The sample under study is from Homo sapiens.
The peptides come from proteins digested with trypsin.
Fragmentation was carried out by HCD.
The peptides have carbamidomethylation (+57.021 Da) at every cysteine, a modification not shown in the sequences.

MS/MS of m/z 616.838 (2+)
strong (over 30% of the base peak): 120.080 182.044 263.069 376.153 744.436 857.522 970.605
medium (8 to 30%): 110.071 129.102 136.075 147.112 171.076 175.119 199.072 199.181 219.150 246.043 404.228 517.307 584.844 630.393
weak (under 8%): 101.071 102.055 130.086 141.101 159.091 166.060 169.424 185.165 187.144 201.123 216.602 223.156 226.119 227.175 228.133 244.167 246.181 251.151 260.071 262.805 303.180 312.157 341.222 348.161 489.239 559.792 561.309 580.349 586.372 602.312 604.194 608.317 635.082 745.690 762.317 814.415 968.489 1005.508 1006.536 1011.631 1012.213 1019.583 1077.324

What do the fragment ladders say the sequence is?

Precursor: m/z 616.838; charge: 2+; neutral mass: 1231.661 Da.

The y series goes from the C-terminus, and its starting value is water plus a proton (19.018):
y1 175.119: +156.101 = R
y2 303.180: +128.061 = Q
y3 404.228: +101.048 = T
y4 517.307: +113.079 = L/I
y5 630.393: +113.086 = L/I
y6 744.436: +114.043 = N
y7 857.522: +113.086 = L/I
y8 970.605: +113.083 = L/I
From: last y ion; to: whole peptide (MH+); difference: 262.06 = a gap, perhaps D + M(+15.99), or M + M

From a start of one proton (1.007), the b ions read from the N-terminal end:
b2 263.069: +262.062 = a gap, perhaps D + M(+15.99), or M + M
b3 376.153: +113.084 = L/I
b4 489.239: +113.086 = L/I

Partial sequence: [gap 262.062]LLNLLTQR. L is written for L/I.

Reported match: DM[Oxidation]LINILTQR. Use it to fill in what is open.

The gap of 262.062 is DM[Oxidation], calculated 262.062.
Calculated mass 1231.659 Da; observed 1231.661 Da.

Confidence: near certain
Interpreted peaks:
101.071 → Imm-Q
175.119 → y1
199.072 → b2-CH4SO
199.181 → internal LI-CO
227.175 → internal LI
228.133 → internal IN
263.069 → b2
303.180 → y2
312.157 → b3-CH4SO
348.161 → a3
376.153 → b3
404.228 → y3
489.239 → b4
517.307 → y4
608.317 → prec-NH3++
630.393 → y5
744.436 → y6
857.522 → y7
970.605 → y8